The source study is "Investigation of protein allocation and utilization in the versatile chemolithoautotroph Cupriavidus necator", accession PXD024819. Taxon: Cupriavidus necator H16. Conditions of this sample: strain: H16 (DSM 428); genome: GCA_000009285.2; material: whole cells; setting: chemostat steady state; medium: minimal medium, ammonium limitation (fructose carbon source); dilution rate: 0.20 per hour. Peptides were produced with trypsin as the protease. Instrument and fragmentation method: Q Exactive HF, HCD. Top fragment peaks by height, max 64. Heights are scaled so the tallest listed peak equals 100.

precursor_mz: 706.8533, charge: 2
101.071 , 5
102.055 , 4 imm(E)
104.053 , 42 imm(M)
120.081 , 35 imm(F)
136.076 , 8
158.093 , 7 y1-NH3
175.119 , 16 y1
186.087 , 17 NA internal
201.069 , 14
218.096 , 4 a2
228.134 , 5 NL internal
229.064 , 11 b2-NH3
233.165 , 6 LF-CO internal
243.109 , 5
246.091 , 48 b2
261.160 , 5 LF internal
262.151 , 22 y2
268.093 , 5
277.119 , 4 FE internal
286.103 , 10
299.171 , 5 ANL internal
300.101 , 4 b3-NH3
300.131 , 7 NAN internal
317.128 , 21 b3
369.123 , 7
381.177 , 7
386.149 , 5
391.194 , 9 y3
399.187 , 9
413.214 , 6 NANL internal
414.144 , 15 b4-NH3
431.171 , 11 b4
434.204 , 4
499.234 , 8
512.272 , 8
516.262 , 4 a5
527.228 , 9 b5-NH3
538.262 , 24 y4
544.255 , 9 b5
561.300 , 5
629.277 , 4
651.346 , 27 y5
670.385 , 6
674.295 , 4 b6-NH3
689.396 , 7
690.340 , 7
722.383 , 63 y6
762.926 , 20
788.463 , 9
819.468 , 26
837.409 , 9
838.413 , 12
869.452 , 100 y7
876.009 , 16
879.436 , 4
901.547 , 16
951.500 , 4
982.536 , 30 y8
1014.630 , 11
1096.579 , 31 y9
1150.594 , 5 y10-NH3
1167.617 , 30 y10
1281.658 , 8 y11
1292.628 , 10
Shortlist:
1. MNANLFALFESR, very strong, 99%
Mods: none
Chemical formula: C63H97N17O18S
Backbone bonds with an ion: 11 of 11
Measured neutral mass: 1411.692 Da
Order not shown by the fragments: none